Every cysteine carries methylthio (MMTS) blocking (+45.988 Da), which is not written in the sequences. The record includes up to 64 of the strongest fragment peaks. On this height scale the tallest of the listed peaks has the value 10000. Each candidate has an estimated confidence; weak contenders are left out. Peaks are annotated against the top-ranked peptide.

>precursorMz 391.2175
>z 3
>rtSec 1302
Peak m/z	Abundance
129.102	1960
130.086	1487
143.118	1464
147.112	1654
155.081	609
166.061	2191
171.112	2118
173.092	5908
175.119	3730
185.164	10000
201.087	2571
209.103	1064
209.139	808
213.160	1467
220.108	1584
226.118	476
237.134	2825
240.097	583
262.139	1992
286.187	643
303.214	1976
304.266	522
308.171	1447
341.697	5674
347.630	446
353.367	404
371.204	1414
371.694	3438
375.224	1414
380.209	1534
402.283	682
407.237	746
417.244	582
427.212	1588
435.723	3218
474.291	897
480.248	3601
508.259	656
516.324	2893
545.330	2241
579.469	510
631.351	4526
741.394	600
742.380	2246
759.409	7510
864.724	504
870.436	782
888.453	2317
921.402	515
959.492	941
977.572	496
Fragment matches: {"y1": 175.119, "y2": 303.214, "y3": 402.283, "y4": 516.324, "y5": 631.351, "y6": 759.409, "y6++": 380.209, "y7": 888.453, "y8": 959.492, "y8++": 480.248, "b2": 213.160, "y2-NH3": 286.187, "y6-H2O": 741.394, "y6-NH3": 742.380, "y6-H2O++": 371.204, "y6-NH3++": 371.694, "y7-H2O": 870.436, "y7-H2O++": 435.723, "a2": 185.164, "VA-CO internal": 143.118, "VA internal": 171.112, "AE-CO internal": 173.092, "AE internal": 201.087}
Matches:
1) LVAEQDNVKR: very strong
Calculated mass: 1170.6357 Da | Precursor mass error: -4.3 ppm | Intensity explained: 65% | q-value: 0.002 | Termini: one end was not made by the enzyme

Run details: Origin (species): Marchantia polymorpha. Protease: trypsin. The instrument was Orbitrap Exploris 480, and the fragmentation method was HCD.